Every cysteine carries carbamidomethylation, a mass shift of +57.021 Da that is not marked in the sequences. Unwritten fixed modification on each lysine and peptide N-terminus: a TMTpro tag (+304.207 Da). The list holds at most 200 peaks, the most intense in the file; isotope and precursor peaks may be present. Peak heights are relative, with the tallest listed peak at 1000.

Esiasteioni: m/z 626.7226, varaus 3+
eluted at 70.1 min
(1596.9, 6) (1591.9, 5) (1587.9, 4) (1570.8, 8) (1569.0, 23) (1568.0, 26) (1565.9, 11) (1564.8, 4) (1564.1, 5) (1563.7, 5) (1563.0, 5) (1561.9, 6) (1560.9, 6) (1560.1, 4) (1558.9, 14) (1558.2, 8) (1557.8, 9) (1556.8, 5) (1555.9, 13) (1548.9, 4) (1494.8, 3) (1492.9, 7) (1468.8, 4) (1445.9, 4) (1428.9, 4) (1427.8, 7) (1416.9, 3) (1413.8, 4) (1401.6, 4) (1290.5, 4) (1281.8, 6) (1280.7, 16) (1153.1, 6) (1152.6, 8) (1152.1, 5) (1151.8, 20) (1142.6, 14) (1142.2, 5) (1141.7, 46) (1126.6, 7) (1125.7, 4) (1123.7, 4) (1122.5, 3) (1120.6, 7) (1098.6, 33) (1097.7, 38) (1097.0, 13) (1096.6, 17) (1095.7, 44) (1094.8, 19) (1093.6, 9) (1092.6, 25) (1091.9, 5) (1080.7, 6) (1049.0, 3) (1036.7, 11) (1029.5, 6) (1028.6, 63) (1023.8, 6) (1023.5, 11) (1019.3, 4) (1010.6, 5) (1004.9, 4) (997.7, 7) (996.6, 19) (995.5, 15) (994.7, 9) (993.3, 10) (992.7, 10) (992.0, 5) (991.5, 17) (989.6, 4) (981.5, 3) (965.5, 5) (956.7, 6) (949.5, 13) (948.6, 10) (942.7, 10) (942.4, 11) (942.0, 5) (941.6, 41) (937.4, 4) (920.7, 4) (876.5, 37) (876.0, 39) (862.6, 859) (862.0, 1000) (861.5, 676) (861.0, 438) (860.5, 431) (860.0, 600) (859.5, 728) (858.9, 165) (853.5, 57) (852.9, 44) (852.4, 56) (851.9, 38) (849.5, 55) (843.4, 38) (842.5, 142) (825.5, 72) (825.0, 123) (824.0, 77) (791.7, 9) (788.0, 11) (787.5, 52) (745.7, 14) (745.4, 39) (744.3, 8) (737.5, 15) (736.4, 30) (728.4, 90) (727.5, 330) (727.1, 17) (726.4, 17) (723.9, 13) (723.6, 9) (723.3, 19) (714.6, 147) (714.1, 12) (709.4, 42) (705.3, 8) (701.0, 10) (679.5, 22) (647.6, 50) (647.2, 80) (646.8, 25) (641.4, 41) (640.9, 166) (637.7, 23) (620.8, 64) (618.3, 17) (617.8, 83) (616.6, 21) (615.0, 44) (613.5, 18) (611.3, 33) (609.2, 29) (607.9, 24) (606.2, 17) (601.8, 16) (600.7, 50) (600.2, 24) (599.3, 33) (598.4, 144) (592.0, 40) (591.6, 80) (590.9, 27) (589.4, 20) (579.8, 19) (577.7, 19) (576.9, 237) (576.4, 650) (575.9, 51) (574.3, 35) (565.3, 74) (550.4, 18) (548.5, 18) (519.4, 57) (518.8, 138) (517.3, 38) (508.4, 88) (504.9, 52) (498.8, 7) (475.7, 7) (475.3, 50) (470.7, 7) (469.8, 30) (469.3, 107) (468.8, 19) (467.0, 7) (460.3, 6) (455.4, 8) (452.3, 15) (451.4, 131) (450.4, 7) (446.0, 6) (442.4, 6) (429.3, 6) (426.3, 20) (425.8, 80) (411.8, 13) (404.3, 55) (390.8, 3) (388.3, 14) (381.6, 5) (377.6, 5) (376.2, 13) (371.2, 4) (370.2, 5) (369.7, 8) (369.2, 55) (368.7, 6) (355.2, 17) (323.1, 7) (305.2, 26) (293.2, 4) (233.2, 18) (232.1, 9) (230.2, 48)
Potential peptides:
1. KLSVDEFK - 0.99
Modified residues: only the fixed ones | Elemental formula: C68[13C]21H147N13[15N]6O23 | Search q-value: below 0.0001 | Source protein: Pyruvate dehydrogenase E1 component (KY5_2168, A0A291Q6P7) | Position in protein: 421-428 | Protein's organism: Streptomyces formicae | Precursor neutral mass: 1877.146 Da | Order not shown by the fragments: none
Peaks accounted for: 369.2 (b(1) 2+), 425.8 (b(2) 2+), 451.4 (y(1)), 452.3 (y(1) 13C), 469.3 (b(3) 2+), 518.8 (b(4) 2+), 576.4 (b(5) 2+), 598.4 (y(2)), 599.3 (y(2) 13C), 640.9 (b(6) 2+), 714.6 (b(7) 2+), 727.5 (y(3)), 728.4 (y(3) 13C), 842.5 (y(4)), 843.4 (y(4) 13C), 941.6 (y(5)), 1028.6 (y(6)), 1029.5 (y(6) 13C), 1141.7 (y(7)), 1151.8 (b(5))

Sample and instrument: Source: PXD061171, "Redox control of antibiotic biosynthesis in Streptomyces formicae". The sample comes from Streptomyces formicae. The sample was digested using trypsin. Recorded with CID fragmentation (instrument: Orbitrap Eclipse). Fragment tolerance: 0.5 m/z.